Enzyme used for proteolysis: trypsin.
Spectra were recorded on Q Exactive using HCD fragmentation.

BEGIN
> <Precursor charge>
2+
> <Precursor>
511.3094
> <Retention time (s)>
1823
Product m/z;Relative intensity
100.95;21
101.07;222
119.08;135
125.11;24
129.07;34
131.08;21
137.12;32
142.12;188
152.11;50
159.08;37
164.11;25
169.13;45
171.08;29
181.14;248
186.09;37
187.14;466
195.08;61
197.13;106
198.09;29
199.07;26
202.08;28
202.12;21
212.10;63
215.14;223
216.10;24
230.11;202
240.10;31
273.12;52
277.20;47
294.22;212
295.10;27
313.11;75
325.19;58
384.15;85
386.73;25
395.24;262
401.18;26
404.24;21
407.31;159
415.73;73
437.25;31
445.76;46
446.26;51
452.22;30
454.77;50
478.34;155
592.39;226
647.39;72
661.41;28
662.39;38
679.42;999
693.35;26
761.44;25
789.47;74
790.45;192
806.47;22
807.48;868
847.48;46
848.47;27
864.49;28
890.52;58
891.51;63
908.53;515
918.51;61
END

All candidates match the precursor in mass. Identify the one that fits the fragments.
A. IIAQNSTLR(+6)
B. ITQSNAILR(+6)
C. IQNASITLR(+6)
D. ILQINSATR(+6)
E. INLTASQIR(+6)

Select B (ITQSNAILR(+6)). Matched fragment ions of the b and y series: 4 for A, 11 for B, 4 for C, 3 for D and 4 for E.

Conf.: 99%
Annotation:
- immonium Q, 101.07
- y1-NH3, 164.11
- y1, 181.14
- internal NA, 186.09
- a2, 187.14
- b2-H2O, 197.13
- internal QS-H2O, 198.09
- internal SN, 202.08
- internal TQ-CO, 202.12
- internal TQ-H2O, 212.10
- b2, 215.14
- internal QS, 216.10
- internal TQ, 230.11
- internal SNA, 273.12
- y2-NH3, 277.20
- y2, 294.22
- b3-H2O, 325.19
- y7-H2O++, 395.24
- internal QSNA, 401.18
- y7++, 404.24
- y3, 407.31
- y8-H2O++, 445.76
- y8-NH3++, 446.26
- y8++, 454.77
- y4, 478.34
- y5, 592.39
- y6-H2O, 661.41
- y6-NH3, 662.39
- y6, 679.42
- y7-H2O, 789.47
- y7-NH3, 790.45
- y7, 807.48
- y8-H2O, 890.52
- y8, 908.53